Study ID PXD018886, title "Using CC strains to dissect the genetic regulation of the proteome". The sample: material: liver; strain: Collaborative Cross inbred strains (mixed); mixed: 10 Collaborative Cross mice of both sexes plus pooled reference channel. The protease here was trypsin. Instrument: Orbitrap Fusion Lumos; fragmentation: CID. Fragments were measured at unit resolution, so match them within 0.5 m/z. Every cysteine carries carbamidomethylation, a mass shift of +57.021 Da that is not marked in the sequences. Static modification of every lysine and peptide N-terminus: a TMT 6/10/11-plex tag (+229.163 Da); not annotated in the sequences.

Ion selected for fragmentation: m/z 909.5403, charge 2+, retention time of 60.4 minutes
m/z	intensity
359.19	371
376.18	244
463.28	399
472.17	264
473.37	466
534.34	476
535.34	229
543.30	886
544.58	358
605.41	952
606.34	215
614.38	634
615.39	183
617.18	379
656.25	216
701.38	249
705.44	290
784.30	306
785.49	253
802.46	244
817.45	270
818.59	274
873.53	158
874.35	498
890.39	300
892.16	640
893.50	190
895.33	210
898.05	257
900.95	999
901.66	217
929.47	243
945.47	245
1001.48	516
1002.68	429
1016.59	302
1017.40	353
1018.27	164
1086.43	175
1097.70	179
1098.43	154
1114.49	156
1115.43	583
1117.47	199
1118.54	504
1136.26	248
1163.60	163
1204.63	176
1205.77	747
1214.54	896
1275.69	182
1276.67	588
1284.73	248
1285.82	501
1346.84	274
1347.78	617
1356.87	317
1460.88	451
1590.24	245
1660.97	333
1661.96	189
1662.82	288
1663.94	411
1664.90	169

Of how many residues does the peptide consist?
Residue count: 14.

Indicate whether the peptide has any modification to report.
No.

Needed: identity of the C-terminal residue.
Lysine, symbol K.

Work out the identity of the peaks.
  376.18 y1
  463.28 y2
  534.34 y3
  605.41 y4
  817.45 y6
  945.47 y7
  473.37 y7^2
  1016.59 y8
  1204.63 y10
  1275.69 y11
  1346.84 y12
  359.19 b1
  472.17 b2
  543.30 b3
  614.38 b4
  701.38 b5
  802.46 b6
  873.53 b7
  1001.48 b8
  1114.49 b9
  1284.73 b11
  535.34 y3+i
  606.34 y4+i
  615.39 b4+i

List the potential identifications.
EIAASTAQLVAASK
Confidence in the match: 0.99